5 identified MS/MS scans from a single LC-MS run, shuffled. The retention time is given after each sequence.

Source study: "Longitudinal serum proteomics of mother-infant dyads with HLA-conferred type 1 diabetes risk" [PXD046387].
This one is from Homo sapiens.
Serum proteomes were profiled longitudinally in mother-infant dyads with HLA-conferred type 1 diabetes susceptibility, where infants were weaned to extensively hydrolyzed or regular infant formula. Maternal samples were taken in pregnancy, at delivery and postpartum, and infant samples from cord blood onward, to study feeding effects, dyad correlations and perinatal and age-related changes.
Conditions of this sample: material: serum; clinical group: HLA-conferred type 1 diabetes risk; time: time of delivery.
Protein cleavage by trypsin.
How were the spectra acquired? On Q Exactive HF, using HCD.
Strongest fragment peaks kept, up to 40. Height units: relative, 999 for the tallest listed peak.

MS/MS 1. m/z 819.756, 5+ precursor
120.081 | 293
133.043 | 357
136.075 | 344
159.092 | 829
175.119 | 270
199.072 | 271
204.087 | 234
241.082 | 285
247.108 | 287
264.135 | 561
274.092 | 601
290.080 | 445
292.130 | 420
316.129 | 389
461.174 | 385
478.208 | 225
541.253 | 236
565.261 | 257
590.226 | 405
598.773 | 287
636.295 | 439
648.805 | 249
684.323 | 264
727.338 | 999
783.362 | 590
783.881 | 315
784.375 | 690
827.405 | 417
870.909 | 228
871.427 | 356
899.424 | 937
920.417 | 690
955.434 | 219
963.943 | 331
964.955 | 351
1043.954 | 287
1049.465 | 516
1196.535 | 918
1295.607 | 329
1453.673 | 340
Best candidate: QYWEYQFQHQPSQEEC(+57.02)EGSSLSAVFEHFAMMQR, probability 99%
Explained peaks:
ion	m/z
Imm-F	120.081
Imm-C(cam)	133.043
Imm-Y	136.075
Imm-W	159.092
y(1)	175.119
a(2)	264.135
int(EC(+57.02))	290.080
b(2)	292.130
int(WE)	316.129
b(3)-NH3	461.174
b(3)	478.208
int(QFQH)	541.253
y(4)	565.261
b(4)-NH3	590.226
y(9)++	598.773
y(5)	636.295
y(12)++	727.338
y(6)	783.362
y(13)++	783.881
y(14)++	827.405
y(15)++	870.909
y(16)++	899.424
y(7)	920.417
y(17)-NH3++	955.434
y(17)++	963.943
y(18)++	1043.954
y(8)	1049.465
y(9)	1196.535
y(10)	1295.607
y(12)	1453.673
tR = 37.2 min

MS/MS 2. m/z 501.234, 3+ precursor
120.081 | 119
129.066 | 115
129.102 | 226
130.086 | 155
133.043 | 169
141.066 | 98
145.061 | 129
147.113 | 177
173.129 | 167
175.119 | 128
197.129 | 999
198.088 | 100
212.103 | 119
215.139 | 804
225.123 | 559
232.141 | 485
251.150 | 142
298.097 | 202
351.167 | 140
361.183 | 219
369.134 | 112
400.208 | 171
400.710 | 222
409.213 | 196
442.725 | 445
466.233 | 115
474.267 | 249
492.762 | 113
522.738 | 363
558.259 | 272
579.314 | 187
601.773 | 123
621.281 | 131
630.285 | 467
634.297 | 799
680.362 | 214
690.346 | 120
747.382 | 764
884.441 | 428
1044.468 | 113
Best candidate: ELGSAC(+57.02)HLC(+57.02)LEGR, probability 99%
Explained peaks:
ion	m/z
Imm-C(cam)	133.043
int(GS)	145.061
y(1)	175.119
a(2)	215.139
b(2)-H2O	225.123
y(2)	232.141
int(HL)	251.150
int(C(+57.02)H)	298.097
y(3)	361.183
int(AC(+57.02)H)	369.134
y(7)++	442.725
y(4)	474.267
y(8)++	522.738
y(9)++	558.259
y(10)++	601.773
y(11)-H2O++	621.281
y(11)++	630.285
y(5)	634.297
y(6)	747.382
y(7)	884.441
y(8)	1044.468
tR = 19.8 min

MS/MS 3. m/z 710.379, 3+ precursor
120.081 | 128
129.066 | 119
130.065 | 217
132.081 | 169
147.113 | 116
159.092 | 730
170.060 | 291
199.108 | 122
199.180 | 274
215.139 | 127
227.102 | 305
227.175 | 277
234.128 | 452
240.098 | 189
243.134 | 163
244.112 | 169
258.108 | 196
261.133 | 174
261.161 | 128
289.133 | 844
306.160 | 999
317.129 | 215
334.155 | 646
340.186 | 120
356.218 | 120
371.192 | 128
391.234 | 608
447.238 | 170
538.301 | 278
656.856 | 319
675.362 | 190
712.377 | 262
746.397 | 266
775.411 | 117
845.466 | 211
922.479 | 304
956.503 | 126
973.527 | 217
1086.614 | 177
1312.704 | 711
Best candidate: WFLLEQPEIQVAHFPFK, probability 99%
Explained peaks:
ion	m/z
Imm-F	120.081
y(1)	147.113
Imm-W	159.092
int(PE-CO)	199.108
int(LL-CO)	199.180
int(LE-CO)	215.139
int(PE)	227.102
int(LL)	227.175
int(EQ-H2O)	240.098
int(LE)	243.134
int(EQ)	258.108
int(FL)	261.161
a(2)	306.160
b(2)	334.155
int(PEI)	340.186
int(LLE)	356.218
int(LEQ)	371.192
y(3)	391.234
b(3)	447.238
y(4)	538.301
y(11)++	656.856
y(5)	675.362
y(12)-NH3++	712.377
y(6)	746.397
y(7)	845.466
y(8)-NH3	956.503
y(8)	973.527
y(9)	1086.614
y(11)	1312.704
tR = 38.3 min

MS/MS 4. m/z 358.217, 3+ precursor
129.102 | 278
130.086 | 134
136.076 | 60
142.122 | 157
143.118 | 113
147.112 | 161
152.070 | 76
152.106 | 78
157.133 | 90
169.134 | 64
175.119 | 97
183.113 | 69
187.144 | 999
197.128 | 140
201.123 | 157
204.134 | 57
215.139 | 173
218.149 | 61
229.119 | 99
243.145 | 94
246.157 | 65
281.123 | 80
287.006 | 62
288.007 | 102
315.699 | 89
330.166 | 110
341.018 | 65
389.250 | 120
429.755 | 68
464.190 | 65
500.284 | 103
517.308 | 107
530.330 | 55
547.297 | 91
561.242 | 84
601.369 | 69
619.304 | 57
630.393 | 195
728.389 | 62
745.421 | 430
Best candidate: LTLDIQNKK, probability 99%
Explained peaks:
ion	m/z
y(1)-H2O	129.102
y(1)-NH3	130.086
y(1)	147.112
a(2)	187.144
b(2)-H2O	197.128
int(LD-CO)	201.123
b(2)	215.139
int(LD)	229.119
int(NK)	243.145
y(5)++	315.699
int(TLD)	330.166
y(3)	389.250
y(7)++	429.755
y(4)-NH3	500.284
y(4)	517.308
y(5)	630.393
y(6)-NH3	728.389
y(6)	745.421
tR = 17.2 min

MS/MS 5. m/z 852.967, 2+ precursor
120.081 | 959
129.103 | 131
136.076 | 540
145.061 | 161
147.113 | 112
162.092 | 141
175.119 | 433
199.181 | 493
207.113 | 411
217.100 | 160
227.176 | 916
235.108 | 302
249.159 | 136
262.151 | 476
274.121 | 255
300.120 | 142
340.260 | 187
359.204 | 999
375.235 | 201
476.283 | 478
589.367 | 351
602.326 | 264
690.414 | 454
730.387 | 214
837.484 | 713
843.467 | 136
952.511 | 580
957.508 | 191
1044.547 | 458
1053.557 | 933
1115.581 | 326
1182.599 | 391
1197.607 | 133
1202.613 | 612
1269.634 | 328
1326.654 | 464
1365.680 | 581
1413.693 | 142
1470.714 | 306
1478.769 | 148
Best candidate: LLIYSASNLQSGVPSR, probability 99%
Explained peaks:
ion	m/z
Imm-Y	136.076
int(SG)	145.061
y(1)	175.119
a(2)	199.181
b(2)	227.176
y(2)	262.151
b(3)	340.260
y(3)	359.204
y(6)	602.326
y(7)	730.387
y(8)	843.467
y(9)	957.508
y(10)	1044.547
y(11)	1115.581
y(12)	1202.613
y(13)	1365.680
y(14)	1478.769
tR = 30.4 min